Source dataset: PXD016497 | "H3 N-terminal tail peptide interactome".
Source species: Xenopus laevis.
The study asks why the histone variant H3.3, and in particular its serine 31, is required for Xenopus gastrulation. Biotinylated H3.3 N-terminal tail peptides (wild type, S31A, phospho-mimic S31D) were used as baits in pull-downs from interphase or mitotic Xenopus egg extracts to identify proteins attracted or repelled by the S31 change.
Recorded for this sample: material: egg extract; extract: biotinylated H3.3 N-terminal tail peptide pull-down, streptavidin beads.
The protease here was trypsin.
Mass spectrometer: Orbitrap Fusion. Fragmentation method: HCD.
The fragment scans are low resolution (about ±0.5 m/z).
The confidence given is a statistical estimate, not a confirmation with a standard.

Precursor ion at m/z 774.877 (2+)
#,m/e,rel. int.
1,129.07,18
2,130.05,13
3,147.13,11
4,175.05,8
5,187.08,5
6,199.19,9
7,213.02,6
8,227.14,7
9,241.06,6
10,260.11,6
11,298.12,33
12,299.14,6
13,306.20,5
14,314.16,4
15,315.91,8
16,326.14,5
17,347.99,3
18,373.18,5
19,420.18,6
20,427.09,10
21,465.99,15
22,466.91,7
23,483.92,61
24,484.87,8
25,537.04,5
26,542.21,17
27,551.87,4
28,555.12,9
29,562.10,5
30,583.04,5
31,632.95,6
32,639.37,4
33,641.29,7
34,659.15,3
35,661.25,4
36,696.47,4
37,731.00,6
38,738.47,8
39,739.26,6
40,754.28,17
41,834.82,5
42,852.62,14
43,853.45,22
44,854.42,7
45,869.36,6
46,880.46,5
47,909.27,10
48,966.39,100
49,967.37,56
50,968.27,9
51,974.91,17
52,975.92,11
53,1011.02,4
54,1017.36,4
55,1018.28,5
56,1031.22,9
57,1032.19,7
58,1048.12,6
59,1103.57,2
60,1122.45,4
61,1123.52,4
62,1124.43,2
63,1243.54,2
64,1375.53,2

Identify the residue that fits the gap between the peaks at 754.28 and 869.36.
The spacing comes out at 115.08. That corresponds to aspartate (D), residue mass 115.03.

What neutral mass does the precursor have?
1547.739 Da, found by subtracting 1.00728 from the m/z and multiplying the difference by 2.

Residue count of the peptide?
Number of residues: 14.

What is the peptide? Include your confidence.
* (pyro)-QGEEGVPDLVHVMR (confident, 99%)

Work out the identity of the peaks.
175.05 = y1; 298.12 = b3; 306.20 = y2; 427.09 = b4; 465.99 = b5-18; 483.92 = y8^2 or b5; 542.21 = y4; 555.12 = a6; 583.04 = b6; 641.29 = y5; 754.28 = y6; 869.36 = y7; 966.39 = y8; 967.37 = y8 isotope; 1122.45 = y10; 1243.54 = b12